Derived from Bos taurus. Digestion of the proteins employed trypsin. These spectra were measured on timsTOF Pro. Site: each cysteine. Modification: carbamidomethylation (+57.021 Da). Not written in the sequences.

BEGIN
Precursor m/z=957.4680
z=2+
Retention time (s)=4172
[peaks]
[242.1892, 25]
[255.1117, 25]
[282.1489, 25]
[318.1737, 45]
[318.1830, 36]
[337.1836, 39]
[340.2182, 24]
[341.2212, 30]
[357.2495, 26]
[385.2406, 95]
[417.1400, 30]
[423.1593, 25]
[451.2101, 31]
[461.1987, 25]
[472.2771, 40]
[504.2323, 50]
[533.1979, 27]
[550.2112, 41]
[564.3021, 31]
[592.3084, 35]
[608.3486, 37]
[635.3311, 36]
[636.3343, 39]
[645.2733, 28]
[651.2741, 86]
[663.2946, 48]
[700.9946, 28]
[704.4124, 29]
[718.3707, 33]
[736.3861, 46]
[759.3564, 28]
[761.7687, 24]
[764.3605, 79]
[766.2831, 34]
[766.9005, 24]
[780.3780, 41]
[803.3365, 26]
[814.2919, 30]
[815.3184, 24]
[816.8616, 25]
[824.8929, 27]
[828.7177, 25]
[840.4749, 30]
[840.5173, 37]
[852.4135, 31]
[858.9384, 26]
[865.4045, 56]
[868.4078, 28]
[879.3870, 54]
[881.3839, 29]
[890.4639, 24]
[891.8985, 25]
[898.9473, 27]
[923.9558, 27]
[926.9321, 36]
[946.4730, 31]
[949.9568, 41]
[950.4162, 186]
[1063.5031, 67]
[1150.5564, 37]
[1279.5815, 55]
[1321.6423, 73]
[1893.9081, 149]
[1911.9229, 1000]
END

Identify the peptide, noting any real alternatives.
LAVTSYTDIADLM[+15.9949]DAGNK (confidence 90%)

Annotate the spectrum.
y9 950.42
b4 385.24
y6 651.27
y7 764.36
y10 1063.50
y16(2+) 865.40
y12 1279.58
y8 879.39
y5 504.23
b7 736.39
y3 318.17
b5 472.28
b11 1150.56
b6 635.33
b7-H2O 718.37
b9-H2O 946.47
a4 357.25
y17-H2O(2+) 891.90

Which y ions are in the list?
y3, y5, y6, y7, y8, y9, y10, y12 and y16.

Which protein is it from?
plus-end-directed kinesin ATPase (KIF1B, A0AAA9TZH9), residues 184 to 201.

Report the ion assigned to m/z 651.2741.
The peak at m/z 651.2741 belongs to y6, i.e. the last 6 residues (MDAGNK), charge 1+.